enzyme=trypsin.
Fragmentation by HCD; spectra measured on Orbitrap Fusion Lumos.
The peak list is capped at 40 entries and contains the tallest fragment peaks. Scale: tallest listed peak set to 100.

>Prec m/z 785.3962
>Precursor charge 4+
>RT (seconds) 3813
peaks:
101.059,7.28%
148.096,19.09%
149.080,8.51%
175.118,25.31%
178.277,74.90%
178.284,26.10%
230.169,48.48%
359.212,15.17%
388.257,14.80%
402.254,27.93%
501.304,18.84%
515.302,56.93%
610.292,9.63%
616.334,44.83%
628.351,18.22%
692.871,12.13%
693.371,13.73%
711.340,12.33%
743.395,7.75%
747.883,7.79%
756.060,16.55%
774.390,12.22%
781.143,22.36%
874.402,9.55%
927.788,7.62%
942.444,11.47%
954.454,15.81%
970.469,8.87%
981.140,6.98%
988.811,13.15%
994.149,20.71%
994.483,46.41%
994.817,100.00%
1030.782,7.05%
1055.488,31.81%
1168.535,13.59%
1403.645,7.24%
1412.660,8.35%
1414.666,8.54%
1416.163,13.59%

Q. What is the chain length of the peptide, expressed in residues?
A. The peptide is 20 residues long.

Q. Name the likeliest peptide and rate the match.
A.
- (tmt)-ESK(tmt)PEPEETC(cam)FDK(tmt)YTGNTYR | 99%

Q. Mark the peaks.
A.
175.118: y1
230.169: tag ion
359.212: b1
402.254: b3++
515.302: b5++
610.292: y5
616.334: y8++
628.351: b7++
692.871: b8++
693.371: b8++ isotope
711.340: y6
743.395: b9++
781.143: precursor-NH3++++
874.402: y7
942.444: y13++
954.454: b12++
988.811: b19+++
1055.488: y15++
1168.535: y17++

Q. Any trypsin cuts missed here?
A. Yes, 1: after K13.

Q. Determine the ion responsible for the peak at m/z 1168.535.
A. The signal at m/z 1168.535 is annotated y17++: the last 17 residues (PEPEETCFDKYTGNTYR), charge 2+.

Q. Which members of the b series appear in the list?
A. b1, b3, b5, b7, b8, b9, b12 and b19.